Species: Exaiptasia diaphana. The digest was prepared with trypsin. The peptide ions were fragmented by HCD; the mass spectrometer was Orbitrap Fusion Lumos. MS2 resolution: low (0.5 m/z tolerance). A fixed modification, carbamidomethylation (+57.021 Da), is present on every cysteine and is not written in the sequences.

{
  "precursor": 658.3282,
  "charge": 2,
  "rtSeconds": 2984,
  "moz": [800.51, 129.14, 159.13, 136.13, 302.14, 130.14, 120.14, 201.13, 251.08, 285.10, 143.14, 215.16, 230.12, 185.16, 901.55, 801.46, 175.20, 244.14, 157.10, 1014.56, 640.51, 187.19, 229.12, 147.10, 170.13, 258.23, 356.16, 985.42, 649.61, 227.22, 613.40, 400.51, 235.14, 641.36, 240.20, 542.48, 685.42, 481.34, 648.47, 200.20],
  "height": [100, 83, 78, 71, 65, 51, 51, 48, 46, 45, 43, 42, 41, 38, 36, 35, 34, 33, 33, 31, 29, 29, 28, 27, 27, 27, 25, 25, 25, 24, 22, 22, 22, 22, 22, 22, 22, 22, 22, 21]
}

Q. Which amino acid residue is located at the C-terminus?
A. K, lysine.

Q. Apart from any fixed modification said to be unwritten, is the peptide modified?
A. Nope.

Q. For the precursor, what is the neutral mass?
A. 1314.642 Da, the result of (m/z minus 1.00728) times 2.

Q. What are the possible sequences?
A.
1. WDLTPEEIANK | secure

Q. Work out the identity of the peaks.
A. 129.14 [y1-H2O]; 147.10 [y1]; 302.14 [b2]; 613.40 [b5]; 649.61 [p-H2O++]; 685.42 [y6-H2O]; 800.51 [y7]; 801.46 [y7 13C]; 901.55 [y8]; 1014.56 [y9]